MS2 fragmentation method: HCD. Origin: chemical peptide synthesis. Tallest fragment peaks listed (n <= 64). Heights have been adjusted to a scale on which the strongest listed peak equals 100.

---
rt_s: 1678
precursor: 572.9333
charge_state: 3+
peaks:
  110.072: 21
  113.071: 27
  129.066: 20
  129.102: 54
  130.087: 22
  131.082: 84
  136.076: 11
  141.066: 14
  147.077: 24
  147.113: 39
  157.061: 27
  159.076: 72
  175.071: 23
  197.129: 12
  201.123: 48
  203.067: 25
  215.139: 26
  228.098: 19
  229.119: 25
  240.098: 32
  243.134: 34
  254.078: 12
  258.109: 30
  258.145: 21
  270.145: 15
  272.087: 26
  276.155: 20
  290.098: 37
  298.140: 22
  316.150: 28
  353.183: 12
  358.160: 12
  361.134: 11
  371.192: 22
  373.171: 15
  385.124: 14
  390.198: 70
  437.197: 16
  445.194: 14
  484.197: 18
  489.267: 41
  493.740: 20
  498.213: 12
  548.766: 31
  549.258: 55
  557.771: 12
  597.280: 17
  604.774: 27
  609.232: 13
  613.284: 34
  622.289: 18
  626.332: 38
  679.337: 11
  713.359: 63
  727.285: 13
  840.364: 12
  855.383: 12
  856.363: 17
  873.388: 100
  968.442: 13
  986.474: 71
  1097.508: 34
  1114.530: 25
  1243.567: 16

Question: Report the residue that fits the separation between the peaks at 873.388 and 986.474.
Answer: Taking the difference yields 113.086, in agreement with leucine or isoleucine (L/I), residue mass 113.084.

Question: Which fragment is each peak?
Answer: 147.113 = y1 +K; 276.155 = y2 +E; 390.198 = y3 +N; 489.267 = y4 +V; 626.332 = y5 +H; 713.359 = y6 +S; 873.388 = y7 +C(+57.02); 437.197 = y7++; 986.474 = y8 +L; 493.740 = y8++; 1114.530 = y9 +Q; 557.771 = y9++; 1243.567 = y10 +E; 622.289 = y10++; 159.076 = b2 +AS; 361.134 = b4 +SD; 129.102 = y1-H2O; 130.087 = y1-NH3; 258.145 = y2-H2O; 373.171 = y3-NH3; 855.383 = y7-H2O; 856.363 = y7-NH3; 1097.508 = y9-NH3; 548.766 = y9-H2O++; 549.258 = y9-NH3++; 613.284 = y10-H2O++; 141.066 = b2-H2O; 228.098 = b3-H2O; 131.082 = a2; 147.077 = int(SS-CO); 157.061 = int(SS-H2O); 175.071 = int(SS); 201.123 = int(DL-CO); 203.067 = int(SD); 215.139 = int(LE-CO); 229.119 = int(DL); 240.098 = int(EQ-H2O); 243.134 = int(LE); 258.109 = int(EQ); 272.087 = int(SSD-H2O); 290.098 = int(SSD); 298.140 = int(SDL-H2O); 316.150 = int(SDL); 353.183 = int(LEQ-H2O); 358.160 = int(DLE); 371.192 = int(LEQ); 445.194 = int(SDLE); 484.197 = int(C(+57.02)SHV); 498.213 = int(LC(+57.02)SH); 110.072 = H immonium

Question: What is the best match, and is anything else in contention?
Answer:
- ASSDLEQLC(+57.02)SHVNEK, firm, 99%

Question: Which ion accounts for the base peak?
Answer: That peak, m/z 873.388, is y7: the last 7 residues (CSHVNEK), charge 1+.